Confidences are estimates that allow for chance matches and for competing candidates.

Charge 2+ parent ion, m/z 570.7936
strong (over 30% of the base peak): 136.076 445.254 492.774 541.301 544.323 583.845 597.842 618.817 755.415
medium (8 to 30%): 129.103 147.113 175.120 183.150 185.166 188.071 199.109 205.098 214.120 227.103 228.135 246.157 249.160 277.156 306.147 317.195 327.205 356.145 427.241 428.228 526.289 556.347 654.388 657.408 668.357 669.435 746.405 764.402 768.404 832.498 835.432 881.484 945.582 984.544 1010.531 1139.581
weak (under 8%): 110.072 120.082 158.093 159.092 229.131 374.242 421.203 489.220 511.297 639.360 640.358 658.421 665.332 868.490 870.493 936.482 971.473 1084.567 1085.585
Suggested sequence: KYEPFVATW
Reliability: probable, 90%
Modifications: none
Theoretical neutral mass: 1139.5651 Da
Matched intensity: 11%
Bonds covered: 4 of 8
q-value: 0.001
Peak identities:
120.082 immonium F
136.076 immonium Y
159.092 immonium W
205.098 y1
306.147 y2
665.332 b5
764.402 b6
835.432 b7
936.482 b8
Likely interfering peptide: VNIVLHGHNPILSDIIVQAAR (4+), giving y1 175.120, b2 214.120, y2 246.157, y3 317.195, b3 327.205, y4 445.254, y5 544.323, y6 657.408, b8 870.493, b9 984.544

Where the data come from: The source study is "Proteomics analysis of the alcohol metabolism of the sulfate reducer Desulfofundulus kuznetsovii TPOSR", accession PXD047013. The analysed material came from Desulfofundulus sp. TPOSR. Recorded for this sample: strain: TPOSR (DSM 110707); genome: GCF_011393055.1; material: cells; treatment: lactate (20 mM) as electron donor; time: mid-exponential phase. Digestion of the proteins employed trypsin. How were the spectra acquired? On Orbitrap Exploris 480, using HCD.